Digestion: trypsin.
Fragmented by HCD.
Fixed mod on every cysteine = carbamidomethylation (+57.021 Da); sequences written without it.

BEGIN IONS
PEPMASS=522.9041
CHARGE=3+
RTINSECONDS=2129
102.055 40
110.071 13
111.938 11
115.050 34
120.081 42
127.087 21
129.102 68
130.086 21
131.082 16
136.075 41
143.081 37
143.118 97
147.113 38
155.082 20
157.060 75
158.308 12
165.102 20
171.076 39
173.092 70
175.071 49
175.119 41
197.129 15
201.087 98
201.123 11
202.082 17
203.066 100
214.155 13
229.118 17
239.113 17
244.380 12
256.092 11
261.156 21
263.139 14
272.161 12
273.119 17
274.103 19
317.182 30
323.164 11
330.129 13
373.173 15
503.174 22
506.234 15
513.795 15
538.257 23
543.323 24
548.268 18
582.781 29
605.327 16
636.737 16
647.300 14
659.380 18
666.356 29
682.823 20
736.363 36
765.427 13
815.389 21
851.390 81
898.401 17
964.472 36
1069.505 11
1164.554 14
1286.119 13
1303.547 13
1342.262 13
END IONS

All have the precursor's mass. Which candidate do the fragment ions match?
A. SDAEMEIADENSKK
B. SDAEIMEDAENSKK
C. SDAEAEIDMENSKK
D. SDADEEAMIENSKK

Candidate C: SDAEAEIDMENSKK. Count of matched b and y ions: 8 for A, 8 for B, 11 for C and 6 for D.

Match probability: 0.99
Annotation: 203.066 b2, 851.390 y7, 129.102 y1-H2O, 175.071 a2, 102.055 imm(E), 147.113 y1, 736.363 y6, 964.472 y8, 582.781 y10^2+, 538.257 y9-H2O^2+, 130.086 y1-NH3, 682.823 y12^2+, 274.103 b3, 605.327 y5, 1164.554 y10, 647.300 y11^2+, 330.129 internal EAE, 256.092 b3-H2O